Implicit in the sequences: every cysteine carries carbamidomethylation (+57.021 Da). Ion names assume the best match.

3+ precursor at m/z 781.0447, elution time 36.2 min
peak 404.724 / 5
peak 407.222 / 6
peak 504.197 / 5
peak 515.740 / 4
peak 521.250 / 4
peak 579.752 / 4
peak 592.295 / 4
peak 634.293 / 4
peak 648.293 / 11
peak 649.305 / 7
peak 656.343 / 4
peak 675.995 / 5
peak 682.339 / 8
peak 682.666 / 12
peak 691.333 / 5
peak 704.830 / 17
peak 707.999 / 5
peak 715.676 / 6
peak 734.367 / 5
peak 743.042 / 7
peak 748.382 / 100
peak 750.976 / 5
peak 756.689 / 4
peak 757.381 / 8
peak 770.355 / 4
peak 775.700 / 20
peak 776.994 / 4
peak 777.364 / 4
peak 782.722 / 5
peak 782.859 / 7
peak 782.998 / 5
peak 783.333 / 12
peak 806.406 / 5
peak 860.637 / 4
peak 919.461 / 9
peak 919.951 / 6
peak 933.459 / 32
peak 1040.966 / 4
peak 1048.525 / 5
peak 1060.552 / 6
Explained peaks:
649.305 y5
748.382 y6
933.459 y8
592.295 y10 2+
806.406 y14 2+
919.461 y16 2+
504.197 b4
579.752 b10 2+
648.293 b11 2+
704.830 b12 2+
1060.552 b10-H3PO4
Putative IDs:
1. AKS(ph)HPEVSIEHLGQVVQCSR (0.90)
PTMs: phosphorylation on S3
Formula: C95H158N31O34PS
Calculated monoisotopic mass: 2340.1046 Da
Mass error: +3.3 ppm
Share of listed intensity explained: 53%
Bonds covered: 7 of 19
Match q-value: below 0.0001
Source protein: Mucin-5AC (MUC5AC, P98088)
Organism: Homo sapiens
Precursor neutral mass: 2340.112 Da
Stretches of unproven order: A1-H4, P5-E6, V7-E10, G13-Q14, V16-R20

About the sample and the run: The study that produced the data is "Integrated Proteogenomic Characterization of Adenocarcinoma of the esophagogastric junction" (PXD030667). Origin (species): Homo sapiens. Proteolysis: trypsin. Acquisition was done on autoflex.